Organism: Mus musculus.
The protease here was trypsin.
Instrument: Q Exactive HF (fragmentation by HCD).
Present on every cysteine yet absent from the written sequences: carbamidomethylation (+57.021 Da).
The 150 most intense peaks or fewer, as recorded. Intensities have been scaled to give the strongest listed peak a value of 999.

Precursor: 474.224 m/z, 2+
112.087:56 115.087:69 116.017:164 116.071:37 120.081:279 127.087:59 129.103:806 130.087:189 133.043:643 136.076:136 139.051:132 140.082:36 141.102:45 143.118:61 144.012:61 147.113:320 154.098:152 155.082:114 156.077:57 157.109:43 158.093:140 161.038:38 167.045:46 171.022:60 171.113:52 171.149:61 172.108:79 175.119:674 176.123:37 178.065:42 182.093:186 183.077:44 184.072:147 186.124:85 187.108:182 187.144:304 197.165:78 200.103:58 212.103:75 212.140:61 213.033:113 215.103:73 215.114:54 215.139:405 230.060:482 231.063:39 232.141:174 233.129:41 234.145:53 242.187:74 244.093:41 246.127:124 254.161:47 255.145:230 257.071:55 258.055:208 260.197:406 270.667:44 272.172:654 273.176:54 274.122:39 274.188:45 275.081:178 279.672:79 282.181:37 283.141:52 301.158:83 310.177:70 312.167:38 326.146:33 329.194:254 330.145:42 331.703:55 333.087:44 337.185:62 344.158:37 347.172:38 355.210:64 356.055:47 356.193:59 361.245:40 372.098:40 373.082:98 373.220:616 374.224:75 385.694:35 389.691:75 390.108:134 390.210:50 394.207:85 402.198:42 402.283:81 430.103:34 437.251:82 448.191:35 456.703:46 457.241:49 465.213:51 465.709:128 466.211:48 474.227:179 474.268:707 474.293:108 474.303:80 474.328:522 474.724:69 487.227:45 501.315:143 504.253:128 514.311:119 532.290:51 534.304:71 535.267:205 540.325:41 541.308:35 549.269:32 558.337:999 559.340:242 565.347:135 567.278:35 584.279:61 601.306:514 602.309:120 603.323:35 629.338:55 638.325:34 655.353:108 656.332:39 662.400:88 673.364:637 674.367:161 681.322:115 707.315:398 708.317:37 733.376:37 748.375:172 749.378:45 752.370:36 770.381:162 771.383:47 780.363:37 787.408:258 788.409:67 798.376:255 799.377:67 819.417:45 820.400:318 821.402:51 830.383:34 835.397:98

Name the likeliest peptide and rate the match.
CNDGKTPR
Chance of being right: 0.99

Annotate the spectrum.
y1 175.119, y2 272.172, y3 373.220, y4 501.315, y5 558.337, y5++ 279.672, y6 673.364, y6++ 337.185, y7 787.408, y7++ 394.207, b2 275.081, b3 390.108, y1-H2O 157.109, y1-NH3 158.093, y2-H2O 254.161, y2-NH3 255.145, y3-H2O 355.210, y3-NH3 356.193, y5-H2O 540.325, y5-NH3 541.308, y5-H2O++ 270.667, y6-H2O 655.353, y6-NH3 656.332, y7-NH3 770.381, y7-NH3++ 385.694, b2-H2O 257.071, b2-NH3 258.055, b3-H2O 372.098, b3-NH3 373.082, b4-NH3 430.103, a1 133.043, precursor-H2O++ 465.213, precursor-NH3++ 465.709, internal DGKT 402.198, immonium R-NH3 112.087, y1 iso1 176.123, y2 iso1 273.176, y3 iso1 374.224, precursor-NH3++ iso1 466.211, y5 iso1 559.340, y6 iso1 674.367, y7-NH3 iso1 771.383, y7 iso1 788.409

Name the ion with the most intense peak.
The peak at m/z 558.337 belongs to y5, i.e. the last 5 residues (GKTPR), charge 1+.